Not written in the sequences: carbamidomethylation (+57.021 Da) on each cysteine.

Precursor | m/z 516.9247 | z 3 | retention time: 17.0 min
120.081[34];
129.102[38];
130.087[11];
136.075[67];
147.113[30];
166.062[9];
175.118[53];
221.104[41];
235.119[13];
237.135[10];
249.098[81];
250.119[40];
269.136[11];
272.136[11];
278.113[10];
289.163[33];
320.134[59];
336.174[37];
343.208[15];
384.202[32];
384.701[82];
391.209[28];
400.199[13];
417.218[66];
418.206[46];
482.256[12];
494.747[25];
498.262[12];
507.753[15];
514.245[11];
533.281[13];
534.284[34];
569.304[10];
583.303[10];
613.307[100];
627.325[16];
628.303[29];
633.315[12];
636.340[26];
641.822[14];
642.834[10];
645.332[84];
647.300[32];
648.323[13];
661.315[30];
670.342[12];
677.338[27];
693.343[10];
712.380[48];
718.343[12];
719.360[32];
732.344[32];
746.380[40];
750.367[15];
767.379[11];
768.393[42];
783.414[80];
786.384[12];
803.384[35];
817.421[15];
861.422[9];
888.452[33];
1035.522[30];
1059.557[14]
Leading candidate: NYVHFAATQVQ[+0.9840]NR (moderate, 75%) / NYVHFAATQ[+0.9840]VQNR (very weak, 20%)
Positional isomers that this scan does not fully resolve.
From protein: E3 ubiquitin-protein ligase TRIM33 (TRIM33, Q9UPN9)
Position in protein: 335-347
Protein's organism: Homo sapiens
Annotated peaks under the best match:
| m/z | ion |
|---|---|
| 120.08 | immonium F |
| 136.08 | immonium Y |
| 175.12 | y1 |
| 250.12 | a2 |
| 272.14 | y2-NH3 |
| 278.11 | b2 |
| 289.16 | y2 |
| 384.20 | internal-VHF |
| 400.20 | y7-H2O++ |
| 418.21 | y3 |
| 507.75 | b9-H2O++ |
| 514.25 | b4 |
| 627.33 | y11-H2O++ |
| 628.30 | y5-NH3 |
| 633.32 | a5 |
| 636.34 | y11++ |
| 645.33 | y5 |
| 661.32 | b5 |
| 732.34 | b6 |
| 746.38 | y6 |
| 803.38 | b7 |
| 817.42 | y7 |
| 888.45 | y8 |
| 1035.52 | y9 |

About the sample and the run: Source species: Homo sapiens. For digestion, trypsin was used. Fragment ions were generated by HCD.